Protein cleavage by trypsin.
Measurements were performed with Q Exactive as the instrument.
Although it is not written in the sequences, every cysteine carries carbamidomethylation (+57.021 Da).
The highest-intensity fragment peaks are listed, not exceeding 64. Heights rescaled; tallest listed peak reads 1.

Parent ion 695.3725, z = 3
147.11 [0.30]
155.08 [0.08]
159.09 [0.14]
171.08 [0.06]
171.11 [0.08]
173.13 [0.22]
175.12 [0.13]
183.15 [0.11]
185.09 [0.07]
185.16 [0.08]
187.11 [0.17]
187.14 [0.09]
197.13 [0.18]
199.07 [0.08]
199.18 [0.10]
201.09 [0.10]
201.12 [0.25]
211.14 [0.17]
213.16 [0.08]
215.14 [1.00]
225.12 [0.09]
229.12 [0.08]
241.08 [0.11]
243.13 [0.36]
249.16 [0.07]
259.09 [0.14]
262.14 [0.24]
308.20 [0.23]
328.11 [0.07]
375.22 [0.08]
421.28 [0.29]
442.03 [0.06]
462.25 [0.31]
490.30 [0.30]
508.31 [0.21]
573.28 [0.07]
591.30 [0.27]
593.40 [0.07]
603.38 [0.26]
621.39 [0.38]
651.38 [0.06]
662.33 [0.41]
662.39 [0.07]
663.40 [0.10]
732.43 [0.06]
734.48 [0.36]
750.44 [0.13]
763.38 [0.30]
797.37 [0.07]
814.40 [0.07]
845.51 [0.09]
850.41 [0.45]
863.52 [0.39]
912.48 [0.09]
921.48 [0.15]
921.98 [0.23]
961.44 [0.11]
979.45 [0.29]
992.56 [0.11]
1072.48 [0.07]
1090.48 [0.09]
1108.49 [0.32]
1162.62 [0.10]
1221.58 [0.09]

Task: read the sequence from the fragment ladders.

The precursor m/z of 695.3725 at charge 3+ translates to a neutral mass of 2083.096 Da.

The y series goes from the C-terminus, and its starting value is water plus a proton (19.018):
y1 147.11: +128.09 = K
y2 262.14: +115.03 = D
y3 375.22: +113.08 = L/I
y4 462.25: +87.03 = S
y5 591.30: +129.05 = E
y6 662.33: +71.03 = A
y7 763.38: +101.05 = T
y8 850.41: +87.03 = S
y9 979.45: +129.04 = E
y10 1108.49: +129.04 = E
y11 1221.58: +113.09 = L/I
Last y ion to MH+: 862.52 = an unresolved gap

Start at 1.007 (a proton) and follow the b series from the N-terminus:
b2 243.13: +242.12 = tentatively E + L/I, or K + N, order unknown
b(n) 663.40: +420.27 = an unresolved gap
b(n) 750.44: +87.04 = S
b(n) 863.52: +113.08 = L/I

Combined: {242.12}{420.27}SLLEESTAESLDK. These steps give only the mass of each gap. L = Leu or Ile.

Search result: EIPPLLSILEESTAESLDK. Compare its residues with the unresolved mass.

- EI: calculated 242.127, observed 242.12
- PPLL: calculated 420.274, observed 420.27
Calculated mass 2083.094 Da; observed 2083.096 Da.

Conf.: 0.99
Fragment ions: 147.11 y1 | 262.14 y2 | 375.22 y3 | 462.25 y4 | 591.30 y5 | 662.33 y6 | 763.38 y7 | 850.41 y8 | 979.45 y9 | 1108.49 y10 | 1221.58 y11 | 921.48 y17^2 | 243.13 b2 | 663.40 b6 | 750.44 b7 | 863.52 b8 | 573.28 y5-18 | 961.44 y9-18 | 1090.48 y10-18 | 912.48 y17-18^2 | 225.12 b2-18 | 732.43 b7-18 | 845.51 b8-18 | 215.14 a2 | 173.13 internal LS-28 | 183.15 internal IP-28 | 201.09 internal AE | 201.12 internal LS | 211.14 internal IP | 229.12 internal LD | 241.08 internal EE-18 | 259.09 internal EE | 308.20 internal IPP | 421.28 internal IPPL | 508.31 internal PPLLS | 621.39 internal PPLLSI | 921.98 y17^2 isotope